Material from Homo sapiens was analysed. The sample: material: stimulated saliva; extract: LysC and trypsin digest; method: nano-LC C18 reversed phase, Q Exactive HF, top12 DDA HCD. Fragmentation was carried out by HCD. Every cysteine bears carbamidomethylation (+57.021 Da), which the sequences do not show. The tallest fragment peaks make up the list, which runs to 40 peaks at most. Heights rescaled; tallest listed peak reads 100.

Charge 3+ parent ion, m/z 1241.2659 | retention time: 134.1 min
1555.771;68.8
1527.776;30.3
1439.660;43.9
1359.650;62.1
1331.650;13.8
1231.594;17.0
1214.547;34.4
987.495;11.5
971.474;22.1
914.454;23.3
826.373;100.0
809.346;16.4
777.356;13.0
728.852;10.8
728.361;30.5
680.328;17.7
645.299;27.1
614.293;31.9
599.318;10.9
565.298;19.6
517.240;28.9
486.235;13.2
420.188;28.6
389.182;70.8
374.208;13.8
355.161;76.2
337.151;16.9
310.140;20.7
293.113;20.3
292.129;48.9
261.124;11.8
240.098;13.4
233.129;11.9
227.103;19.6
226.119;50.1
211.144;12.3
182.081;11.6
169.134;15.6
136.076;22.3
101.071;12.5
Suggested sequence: IGRFGYGYGPYQPVPEQPLYPQPYQPQYQQY
Conf.: strong
Mods: none
Molecular formula: C178H241N41O48
Explained intensity: 96%
Cleavages seen: 11 of 30
Species: Homo sapiens
Matched peaks:
1555.771;68.8 (b14)
1527.776;30.3 (a14)
1439.660;43.9 (y11)
1359.650;62.1 (b12)
1331.650;13.8 (a12)
1231.594;17.0 (b11)
1214.547;34.4 (y9)
987.495;11.5 (?)
971.474;22.1 (b9)
914.454;23.3 (b8)
826.373;100.0 (y6)
809.346;16.4 (y6-17)
777.356;13.0 (internal PYQPQY)
728.852;10.8 (b13^2+)
728.361;30.5 (internal PEQPLY)
680.328;17.7 (b12^2+)
645.299;27.1 (internal PQYQQ)
614.293;31.9 (internal PQPYQ)
599.318;10.9 (internal PLYPQ)
565.298;19.6 (internal PEQPL)
517.240;28.9 (internal QPYQ)
486.235;13.2 (internal PYQP)
420.188;28.6 (y3-18)
389.182;70.8 (internal PYQ)
374.208;13.8 (internal PLY)
355.161;76.2 (internal PEQ)
337.151;16.9 (internal PEQ-18)
310.140;20.7 (y2)
293.113;20.3 (y2-17)
292.129;48.9 (y2-18)
261.124;11.8 (internal PY)
240.098;13.4 (?)
233.129;11.9 (internal PY-28)
227.103;19.6 (internal PE)
226.119;50.1 (internal QP)
211.144;12.3 (internal PL)
182.081;11.6 (y1)
169.134;15.6 (?)
136.076;22.3 (immonium Y)
101.071;12.5 (immonium Q)